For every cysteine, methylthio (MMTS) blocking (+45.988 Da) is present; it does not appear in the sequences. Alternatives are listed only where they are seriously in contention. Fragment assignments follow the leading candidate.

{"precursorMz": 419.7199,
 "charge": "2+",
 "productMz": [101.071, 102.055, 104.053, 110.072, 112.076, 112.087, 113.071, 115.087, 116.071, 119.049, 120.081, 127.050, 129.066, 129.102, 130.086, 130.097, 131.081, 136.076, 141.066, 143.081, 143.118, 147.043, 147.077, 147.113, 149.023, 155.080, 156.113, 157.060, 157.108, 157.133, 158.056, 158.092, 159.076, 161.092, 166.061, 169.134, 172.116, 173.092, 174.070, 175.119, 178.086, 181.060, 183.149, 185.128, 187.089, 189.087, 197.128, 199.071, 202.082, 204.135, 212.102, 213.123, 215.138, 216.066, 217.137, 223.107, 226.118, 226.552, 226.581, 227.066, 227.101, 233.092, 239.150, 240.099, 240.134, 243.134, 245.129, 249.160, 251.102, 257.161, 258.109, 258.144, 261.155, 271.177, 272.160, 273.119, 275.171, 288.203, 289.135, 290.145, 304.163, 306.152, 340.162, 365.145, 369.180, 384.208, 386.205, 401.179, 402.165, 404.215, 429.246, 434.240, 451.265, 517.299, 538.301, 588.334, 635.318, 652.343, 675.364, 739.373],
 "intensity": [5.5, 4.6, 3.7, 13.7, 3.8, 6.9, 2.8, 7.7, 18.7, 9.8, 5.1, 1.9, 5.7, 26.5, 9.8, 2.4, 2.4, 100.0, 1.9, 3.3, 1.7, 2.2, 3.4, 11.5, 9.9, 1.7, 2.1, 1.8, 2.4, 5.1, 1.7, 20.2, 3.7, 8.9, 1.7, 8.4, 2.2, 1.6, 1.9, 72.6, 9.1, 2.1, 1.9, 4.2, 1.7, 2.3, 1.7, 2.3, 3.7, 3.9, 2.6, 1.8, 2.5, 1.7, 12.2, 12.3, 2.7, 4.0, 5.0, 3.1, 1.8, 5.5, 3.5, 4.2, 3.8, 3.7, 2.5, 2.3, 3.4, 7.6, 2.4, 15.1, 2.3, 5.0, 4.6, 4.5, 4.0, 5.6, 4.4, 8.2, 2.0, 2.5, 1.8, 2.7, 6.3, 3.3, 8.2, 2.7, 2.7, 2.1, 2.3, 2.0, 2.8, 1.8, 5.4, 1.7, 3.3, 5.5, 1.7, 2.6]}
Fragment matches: y1 = 147.113, y2 = 275.171, y3 = 404.215, y4 = 517.299, y5 = 588.334, y6 = 675.364, b2 = 251.102, y1-18 = 129.102, y1-17 = 130.086, y2-18 = 257.161, y2-17 = 258.144, y3-18 = 386.205, b2-18 = 233.092, a2 = 223.107, int SAL = 272.160, Imm-Q = 101.071, Imm-E = 102.055, Imm-Y = 136.076
Interpretation: YSALEQK
Match confidence: 99%
PTMs: none | Chemical formula: C37H59N9O13 | Monoisotopic mass: 837.4232 Da | Precursor error: +2.4 ppm | Explained intensity: 35% | Bond coverage: 6 of 6 | Source protein: Golgin subfamily B member 1 (GOLGB1, Q14789) | Location: 363-369 | Neutral mass: 837.425 Da | Residues whose order the peaks leave open: none

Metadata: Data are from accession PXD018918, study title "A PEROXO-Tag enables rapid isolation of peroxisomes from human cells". The sample analysed here came from Homo sapiens. Recorded for this sample: strain: HEK293T; material: whole-cell lysate; extract: none (whole-cell digest); pool: Control-PEROXO and HA-PEROXO cells combined, high pH fractionated. Peptides were generated by digestion with trypsin. Acquired on Q Exactive HF-X.